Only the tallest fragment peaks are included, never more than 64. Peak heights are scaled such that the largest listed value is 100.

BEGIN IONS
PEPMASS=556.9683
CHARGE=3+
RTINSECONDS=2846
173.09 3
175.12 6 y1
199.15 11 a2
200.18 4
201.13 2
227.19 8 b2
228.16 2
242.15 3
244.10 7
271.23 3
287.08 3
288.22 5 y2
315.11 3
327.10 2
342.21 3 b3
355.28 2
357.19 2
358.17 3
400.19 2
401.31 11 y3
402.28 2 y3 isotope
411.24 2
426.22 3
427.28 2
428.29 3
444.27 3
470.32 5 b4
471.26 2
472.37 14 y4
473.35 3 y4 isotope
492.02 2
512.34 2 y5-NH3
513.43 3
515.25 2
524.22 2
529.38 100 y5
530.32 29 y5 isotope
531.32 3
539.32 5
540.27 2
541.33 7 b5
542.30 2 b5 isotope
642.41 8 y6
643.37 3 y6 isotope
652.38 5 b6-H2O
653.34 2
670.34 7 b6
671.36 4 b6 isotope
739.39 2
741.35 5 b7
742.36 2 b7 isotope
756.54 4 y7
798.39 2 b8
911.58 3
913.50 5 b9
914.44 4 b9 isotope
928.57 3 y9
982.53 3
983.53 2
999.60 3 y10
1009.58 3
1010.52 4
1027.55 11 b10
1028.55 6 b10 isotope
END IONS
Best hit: LLDQAEAGDNIGALLR [very strong]
Modifications: none
Precursor error: -0.7 ppm
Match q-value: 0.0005
Protein match: Elongation factor Tu (tuf, B8I5N8)
Position in protein: 271-286
Organism: Ruminiclostridium cellulolyticum
Measured neutral mass: 1667.883 Da
Order not fixed by the main ion series: none

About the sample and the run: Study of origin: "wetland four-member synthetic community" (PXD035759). Sample details: organism: Ruminiclostridium cellulolyticum + Desulfovibrio vulgaris + Methanospirillum hungatei + Methanosaeta concilii; strain: H10 + Hildenborough + JF-1 + GP6; material: cells (quad-culture cell pellet); medium: modified VM medium with 10 g/L cellulose. enzyme=trypsin. Fragmentation was carried out by HCD, with LTQ Orbitrap Elite as the instrument. Fragment m/z values are accurate only to about 0.5.